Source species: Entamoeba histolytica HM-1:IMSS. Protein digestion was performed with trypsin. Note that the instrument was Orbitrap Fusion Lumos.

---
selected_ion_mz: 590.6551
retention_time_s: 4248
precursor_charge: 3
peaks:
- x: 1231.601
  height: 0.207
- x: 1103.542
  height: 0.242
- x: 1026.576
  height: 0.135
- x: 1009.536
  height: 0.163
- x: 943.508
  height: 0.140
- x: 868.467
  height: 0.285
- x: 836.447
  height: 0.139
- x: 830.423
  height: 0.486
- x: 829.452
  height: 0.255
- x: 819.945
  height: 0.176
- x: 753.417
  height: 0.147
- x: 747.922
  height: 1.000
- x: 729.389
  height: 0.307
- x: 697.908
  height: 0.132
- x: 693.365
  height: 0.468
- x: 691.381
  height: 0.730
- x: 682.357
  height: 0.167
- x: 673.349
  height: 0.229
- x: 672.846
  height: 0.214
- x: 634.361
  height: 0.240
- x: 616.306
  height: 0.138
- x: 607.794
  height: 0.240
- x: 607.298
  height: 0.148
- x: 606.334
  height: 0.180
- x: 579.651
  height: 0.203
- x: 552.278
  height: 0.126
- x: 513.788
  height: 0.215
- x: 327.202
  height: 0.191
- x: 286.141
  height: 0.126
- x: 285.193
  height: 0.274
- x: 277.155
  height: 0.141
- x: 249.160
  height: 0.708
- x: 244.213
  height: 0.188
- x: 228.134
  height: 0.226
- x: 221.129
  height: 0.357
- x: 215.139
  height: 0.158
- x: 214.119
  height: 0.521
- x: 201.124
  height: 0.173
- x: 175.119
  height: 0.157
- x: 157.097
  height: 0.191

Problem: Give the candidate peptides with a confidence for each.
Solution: VGGVLLQC[+57.0215]IHSGFGLGR
How sure: 99%

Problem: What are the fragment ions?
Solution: {"157.10": "b2", "175.12": "y1", "214.12": "b3", "228.13": "internal GLG", "327.20": "internal GGVL", "552.28": "y10++", "606.33": "y6", "607.30": "y11-H2O++", "607.79": "y11-NH3++", "616.31": "y11++", "672.85": "y12++", "673.35": "y12++ isotope", "693.37": "y7", "729.39": "y13++", "830.42": "y8", "943.51": "y9", "1103.54": "y10", "1231.60": "y11"}

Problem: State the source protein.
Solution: NAD(FAD)-dependent dehydrogenase, putative (EHI_099700, C4M6H3), residues 554 to 570.

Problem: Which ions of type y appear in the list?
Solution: y1, y6, y7, y8, y9, y10, y11, y12 and y13.

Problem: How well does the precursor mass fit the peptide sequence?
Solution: That is an error of +1.6 ppm, since the calculated m/z is 590.6542.

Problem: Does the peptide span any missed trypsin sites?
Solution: There are none.